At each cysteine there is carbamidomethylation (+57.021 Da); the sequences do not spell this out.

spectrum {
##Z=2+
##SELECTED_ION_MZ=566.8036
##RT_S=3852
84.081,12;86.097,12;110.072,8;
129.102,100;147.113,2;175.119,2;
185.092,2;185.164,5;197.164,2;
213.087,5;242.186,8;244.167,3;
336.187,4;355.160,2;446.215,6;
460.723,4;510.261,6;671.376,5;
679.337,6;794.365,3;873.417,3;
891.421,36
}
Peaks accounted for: 147.113 -> y1 | 244.167 -> y2 | 679.337 -> y6 | 794.365 -> y7 | 891.421 -> y8 | 446.215 -> y8^2 | 510.261 -> y9^2 | 242.186 -> b2 | 129.102 -> y1-H2O | 873.417 -> y8-H2O | 84.081 -> immonium K-NH3 | 86.097 -> immonium L/I
Hits:
1. LKPDFSNSPK, probability 0.99
Modifications: none | Molecular formula: C51H81N13O16 | Calculated monoisotopic mass: 1131.5924 Da | Error: +0.2 ppm | Share of listed intensity explained: 84% | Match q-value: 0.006

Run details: Sample organism: Caenorhabditis elegans. Sample conditions: material: whole animals, neuronal proteins labelled by TurboID; genotype: pan-neuronal pkc-1(A160E) gain of function; pan-neuronal TurboID; time: young adult; extract: streptavidin-enriched proteins, total peptides. Proteins were proteolysed with trypsin. The instrument was Q Exactive HF, and the fragmentation method was HCD.